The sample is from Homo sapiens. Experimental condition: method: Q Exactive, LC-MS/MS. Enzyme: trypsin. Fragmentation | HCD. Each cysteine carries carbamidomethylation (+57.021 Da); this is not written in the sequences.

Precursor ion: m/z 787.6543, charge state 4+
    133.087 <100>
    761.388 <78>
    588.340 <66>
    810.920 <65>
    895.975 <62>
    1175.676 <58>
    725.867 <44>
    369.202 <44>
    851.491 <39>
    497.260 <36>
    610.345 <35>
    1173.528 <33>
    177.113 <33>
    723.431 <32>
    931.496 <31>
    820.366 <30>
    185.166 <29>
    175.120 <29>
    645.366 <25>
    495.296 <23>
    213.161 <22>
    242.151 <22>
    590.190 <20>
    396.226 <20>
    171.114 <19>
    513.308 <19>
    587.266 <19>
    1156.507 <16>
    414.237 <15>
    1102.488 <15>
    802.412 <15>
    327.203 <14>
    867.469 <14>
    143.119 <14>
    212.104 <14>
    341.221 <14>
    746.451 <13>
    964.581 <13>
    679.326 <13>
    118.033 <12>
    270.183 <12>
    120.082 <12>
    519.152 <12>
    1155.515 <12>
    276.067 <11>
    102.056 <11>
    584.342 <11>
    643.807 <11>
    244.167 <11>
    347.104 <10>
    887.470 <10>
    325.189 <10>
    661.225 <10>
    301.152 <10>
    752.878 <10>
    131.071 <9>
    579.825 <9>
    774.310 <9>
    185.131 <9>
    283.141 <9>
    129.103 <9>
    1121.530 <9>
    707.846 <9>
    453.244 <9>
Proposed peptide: LVNSVAGCADDALAGLVACN(+0.98)PNLQLLQGHR
Estimated confidence: 99%
Mods: deamidation on N20
Elemental formula: C132H219N41O44S2
Theoretical neutral mass: 3146.5601 Da
Cleavages seen: 21 of 29
From protein: Triokinase/FMN cyclase (TKFC, Q3LXA3)
Residues: 6-35
Protein's organism: Homo sapiens
Precursor neutral mass: 3146.588 Da
Fragment matches: VA-CO internal (143.12) | VA internal (171.11) | y1 (175.12) | AL internal (185.13) | a2 (185.17) | PN internal (212.10) | b2 (213.16) | LQ internal (242.15) | GLV internal (270.18) | CN(+0.98) internal (276.07) | VNS-H2O internal (283.14) | VNS internal (301.15) | PNL internal (325.19) | b3 (327.20) | AGLV internal (341.22) | CAD internal (347.10) | y3 (369.20) | b4-H2O (396.23) | b4 (414.24) | b5-H2O (495.30) | y4 (497.26) | b5 (513.31) | y10-NH3²⁺ (579.83) | b6 (584.34) | y10²⁺ (588.34) | y5 (610.35) | y6 (723.43) | y12²⁺ (725.87) | y13-NH3²⁺ (752.88) | y13²⁺ (761.39) | y14-NH3²⁺ (802.41) | y14²⁺ (810.92) | y7 (851.49) | y15²⁺ (867.47) | y16-NH3²⁺ (887.47) | y16²⁺ (895.98) | y17²⁺ (931.50) | y8 (964.58) | b11 (1102.49) | b12-H2O (1155.52) | b12-NH3 (1156.51) | b12 (1173.53) | y10 (1175.68)